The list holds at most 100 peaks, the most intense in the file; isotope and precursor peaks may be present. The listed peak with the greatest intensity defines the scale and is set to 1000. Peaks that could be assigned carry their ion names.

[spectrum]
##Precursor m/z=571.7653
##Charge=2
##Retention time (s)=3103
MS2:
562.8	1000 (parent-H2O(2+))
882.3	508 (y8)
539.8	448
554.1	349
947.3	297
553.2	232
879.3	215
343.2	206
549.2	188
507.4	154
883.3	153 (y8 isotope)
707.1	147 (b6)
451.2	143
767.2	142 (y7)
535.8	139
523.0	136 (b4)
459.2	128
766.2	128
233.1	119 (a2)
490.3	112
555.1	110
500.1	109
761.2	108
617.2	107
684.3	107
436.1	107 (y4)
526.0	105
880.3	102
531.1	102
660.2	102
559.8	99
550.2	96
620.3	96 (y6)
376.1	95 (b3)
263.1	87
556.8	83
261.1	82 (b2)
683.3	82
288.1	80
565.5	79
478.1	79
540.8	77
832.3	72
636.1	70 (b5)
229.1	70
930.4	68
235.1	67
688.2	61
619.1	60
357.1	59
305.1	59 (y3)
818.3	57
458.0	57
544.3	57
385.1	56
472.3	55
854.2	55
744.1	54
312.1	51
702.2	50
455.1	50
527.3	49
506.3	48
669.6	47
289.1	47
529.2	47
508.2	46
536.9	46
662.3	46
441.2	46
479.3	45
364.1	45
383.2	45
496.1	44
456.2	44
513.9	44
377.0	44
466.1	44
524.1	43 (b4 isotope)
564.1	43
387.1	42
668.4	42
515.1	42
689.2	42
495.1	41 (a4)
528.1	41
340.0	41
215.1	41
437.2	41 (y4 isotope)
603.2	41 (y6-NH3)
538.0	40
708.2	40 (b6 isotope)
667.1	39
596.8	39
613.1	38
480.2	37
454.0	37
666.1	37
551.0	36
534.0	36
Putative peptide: [+26.0157]-YADM[+15.9949]LAMSAK
Conf.: medium
Alternatives: none found
Precursor neutral mass: 1141.516 Da

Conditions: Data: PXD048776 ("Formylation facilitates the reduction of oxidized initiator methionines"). Derived from Escherichia coli. Experimental condition: method: C18 nanoLC, Orbitrap Fusion Lumos, positive mode, DDA CID. Proteolysis was carried out with trypsin. The spectra were recorded with CID fragmentation. Expect fragment mass errors of up to 0.5 m/z.